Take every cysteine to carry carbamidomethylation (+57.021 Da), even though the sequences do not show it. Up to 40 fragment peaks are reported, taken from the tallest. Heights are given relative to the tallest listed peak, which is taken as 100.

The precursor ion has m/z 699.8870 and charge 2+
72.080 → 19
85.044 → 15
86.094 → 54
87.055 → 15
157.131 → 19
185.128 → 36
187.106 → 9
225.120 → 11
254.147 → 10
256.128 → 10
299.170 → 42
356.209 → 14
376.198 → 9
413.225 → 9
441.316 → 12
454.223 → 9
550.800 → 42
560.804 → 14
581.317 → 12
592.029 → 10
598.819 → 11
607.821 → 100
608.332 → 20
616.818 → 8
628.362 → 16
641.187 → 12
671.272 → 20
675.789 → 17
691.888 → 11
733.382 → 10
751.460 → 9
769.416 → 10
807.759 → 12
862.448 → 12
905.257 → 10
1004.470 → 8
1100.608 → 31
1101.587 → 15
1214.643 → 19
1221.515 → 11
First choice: no reliable match
Observed mass: 1397.759 Da

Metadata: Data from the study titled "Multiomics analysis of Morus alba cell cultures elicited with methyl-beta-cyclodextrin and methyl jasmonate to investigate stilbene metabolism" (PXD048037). The sample under study is from Morus alba. Sample details: material: suspension culture cells; extract: total protein, phenol extraction, tryptic digest. Proteolysis was carried out with trypsin. Note that the data were acquired on 6550 iFunnel Q-TOF LC/MS with CID fragmentation.